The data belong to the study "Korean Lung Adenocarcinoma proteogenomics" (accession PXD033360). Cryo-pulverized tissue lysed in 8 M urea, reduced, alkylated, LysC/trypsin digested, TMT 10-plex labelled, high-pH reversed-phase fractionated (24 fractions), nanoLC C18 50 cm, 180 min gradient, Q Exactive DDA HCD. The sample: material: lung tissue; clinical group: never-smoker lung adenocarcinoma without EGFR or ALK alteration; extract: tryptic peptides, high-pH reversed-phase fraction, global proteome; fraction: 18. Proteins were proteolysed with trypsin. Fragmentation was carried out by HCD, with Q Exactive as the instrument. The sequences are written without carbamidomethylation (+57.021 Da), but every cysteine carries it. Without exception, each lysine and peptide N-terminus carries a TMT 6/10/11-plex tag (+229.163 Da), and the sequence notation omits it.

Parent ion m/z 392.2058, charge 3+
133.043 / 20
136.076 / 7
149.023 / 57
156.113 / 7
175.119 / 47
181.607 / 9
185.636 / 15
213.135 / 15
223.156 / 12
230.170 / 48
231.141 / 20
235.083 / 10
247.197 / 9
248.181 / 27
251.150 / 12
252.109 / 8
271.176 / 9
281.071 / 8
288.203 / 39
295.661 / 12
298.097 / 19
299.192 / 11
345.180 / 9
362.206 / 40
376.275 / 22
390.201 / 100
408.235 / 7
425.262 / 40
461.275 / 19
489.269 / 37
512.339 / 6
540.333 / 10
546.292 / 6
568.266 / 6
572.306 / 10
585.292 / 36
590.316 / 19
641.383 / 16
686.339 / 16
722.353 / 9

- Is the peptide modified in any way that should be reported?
  No modification to report.

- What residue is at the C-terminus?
  R, arginine.

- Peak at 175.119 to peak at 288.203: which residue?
  The gap comes to 113.084. The residue that fits is leucine or isoleucine (L/I), residue mass 113.084.

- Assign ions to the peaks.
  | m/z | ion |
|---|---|
| 175.12 | y1 |
| 288.20 | y2 |
| 425.26 | y3 |
| 213.14 | y3^2 |
| 585.29 | y4 |
| 686.34 | y5 |
| 390.20 | b1 |
| 489.27 | b2 |
| 590.32 | b3 |
| 271.18 | y2-NH3 |
| 408.24 | y3-NH3 |
| 568.27 | y4-NH3 |
| 572.31 | b3-H2O |
| 362.21 | a1 |
| 461.28 | a2 |
| 223.16 | internal-HL-CO |
| 251.15 | internal-HL |
| 298.10 | internal-CH |
| 133.04 | immonium C(cam) |
| 230.17 | tag ion |

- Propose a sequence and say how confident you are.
  CVTCHLR
Estimated confidence: 99%